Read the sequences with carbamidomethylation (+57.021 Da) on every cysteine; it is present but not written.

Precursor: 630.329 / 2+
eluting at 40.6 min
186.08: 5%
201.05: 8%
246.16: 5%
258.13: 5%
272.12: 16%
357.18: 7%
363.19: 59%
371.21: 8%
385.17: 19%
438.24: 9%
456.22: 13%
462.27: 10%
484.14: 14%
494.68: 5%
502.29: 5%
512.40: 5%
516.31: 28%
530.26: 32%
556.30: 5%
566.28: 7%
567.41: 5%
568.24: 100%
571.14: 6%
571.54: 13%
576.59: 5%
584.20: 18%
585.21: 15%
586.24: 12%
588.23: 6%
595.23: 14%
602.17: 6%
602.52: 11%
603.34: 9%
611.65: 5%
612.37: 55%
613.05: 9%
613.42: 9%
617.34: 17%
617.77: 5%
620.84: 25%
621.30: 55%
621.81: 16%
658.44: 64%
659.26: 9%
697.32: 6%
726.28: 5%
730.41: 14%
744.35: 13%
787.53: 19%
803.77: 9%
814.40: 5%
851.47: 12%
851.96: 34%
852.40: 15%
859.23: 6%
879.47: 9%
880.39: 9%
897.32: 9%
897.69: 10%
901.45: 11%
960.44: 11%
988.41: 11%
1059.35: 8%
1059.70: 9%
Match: SIASNEPVVSTR
How sure: secure
Chemical formula: C52H90N16O20
Monoisotopic mass: 1258.6517 Da
Share of listed intensity explained: 38%
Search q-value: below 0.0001
Source protein: Integrin alpha-2 domain-containing protein (AB1Y20_017325, A0AB34JKY4)
Observed mass: 1258.643 Da
Order not shown by the fragments: S1-I2, P7-V8, S10-R12
Peaks accounted for:
186.08: 5% (n/a)
201.05: 8% (b2)
246.16: 5% (n/a)
258.13: 5% (y2-H2O)
272.12: 16% (b3)
357.18: 7% (n/a)
363.19: 59% (y3)
371.21: 8% (n/a)
385.17: 19% (n/a)
438.24: 9% (n/a)
456.22: 13% (b5-NH3)
462.27: 10% (y4)
484.14: 14% (n/a)
494.68: 5% (y9 2+)
502.29: 5% (n/a)
512.40: 5% (n/a)
516.31: 28% (n/a)
530.26: 32% (y10 2+)
556.30: 5% (n/a)
566.28: 7% (n/a)
567.41: 5% (n/a)
568.24: 100% (n/a)
571.14: 6% (n/a)
571.54: 13% (n/a)
576.59: 5% (n/a)
584.20: 18% (b6-H2O)
585.21: 15% (n/a)
586.24: 12% (n/a)
588.23: 6% (n/a)
595.23: 14% (n/a)
602.17: 6% (b6)
602.52: 11% (n/a)
603.34: 9% (n/a)
611.65: 5% (n/a)
612.37: 55% (n/a)
613.05: 9% (n/a)
613.42: 9% (n/a)
617.34: 17% (n/a)
617.77: 5% (n/a)
620.84: 25% (n/a)
621.30: 55% (precursor-H2O 2+)
621.81: 16% (n/a)
658.44: 64% (y6)
659.26: 9% (y6 iso1)
697.32: 6% (n/a)
726.28: 5% (n/a)
730.41: 14% (n/a)
744.35: 13% (n/a)
787.53: 19% (y7)
803.77: 9% (n/a)
814.40: 5% (n/a)
851.47: 12% (n/a)
851.96: 34% (n/a)
852.40: 15% (n/a)
859.23: 6% (n/a)
879.47: 9% (b9-H2O)
880.39: 9% (n/a)
897.32: 9% (b9)
897.69: 10% (n/a)
901.45: 11% (y8)
960.44: 11% (n/a)
988.41: 11% (y9)
1059.35: 8% (n/a)
1059.70: 9% (y10)

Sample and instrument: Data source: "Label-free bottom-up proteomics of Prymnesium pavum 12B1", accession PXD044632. organism=Prymnesium parvum. Recorded for this sample: strain: 12B1; material: lyophilized cell pellet; extract: tryptic peptides (urea/SDS lysate). enzyme=trypsin. Fragment spectra were generated by CID and measured on Orbitrap Fusion. The fragment scans are low resolution (about ±0.5 m/z).